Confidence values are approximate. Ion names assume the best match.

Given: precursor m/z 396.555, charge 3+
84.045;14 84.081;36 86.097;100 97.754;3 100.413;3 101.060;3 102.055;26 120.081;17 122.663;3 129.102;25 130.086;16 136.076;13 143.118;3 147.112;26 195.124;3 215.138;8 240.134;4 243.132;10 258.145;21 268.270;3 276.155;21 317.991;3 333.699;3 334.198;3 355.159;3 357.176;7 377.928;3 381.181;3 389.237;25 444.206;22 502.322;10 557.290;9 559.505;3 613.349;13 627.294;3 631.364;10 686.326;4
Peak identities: y1 +K (147.112); y2 +E (276.155); y3 +I (389.237); y3(2+) (195.124); y4 +I (502.322); y5 +E (631.364); b4 (444.206); b5 +L (557.290); b6 +E (686.326); y1-18 (129.102); y1-17 (130.086); y2-18 (258.145); y5-18 (613.349); b3-18 (355.159); int. LE-28 (215.138); int. LE (243.132); E-18 immonium (84.045); K-17 immonium (84.081); L/I immonium (86.097); E immonium (102.055)
Peptide candidates:
- DKEALEIIEK: 0.99
Modifications: none | Molecular formula: C52H90N12O19 | Theoretical neutral mass: 1186.6445 Da | Intensity explained: 84% | Bond coverage: 6 of 9 | Protein's organism: Flavobacterium johnsoniae | Measured neutral mass: 1186.643 Da | Residues the ladder does not order: D1-A4

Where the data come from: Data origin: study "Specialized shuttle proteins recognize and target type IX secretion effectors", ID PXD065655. The sample analysed here came from Flavobacterium johnsoniae. The study asks which PorP/SprF-like shuttle proteins recognize Type B C-terminal domains (CTDs) of type IX secretion substrates in Flavobacterium johnsoniae. Strains producing sfGFP fused to various CTDs, or periplasmic sfGFP as a control, were cross-linked and anti-GFP pull-downs were analysed by label-free quantitative proteomics, with three biological replicates each injected three times. Peptides were produced with trypsin as the protease. Instrument: Q Exactive Plus. Where isotope peaks gave a fragment's charge, it was converted to its singly charged m/z.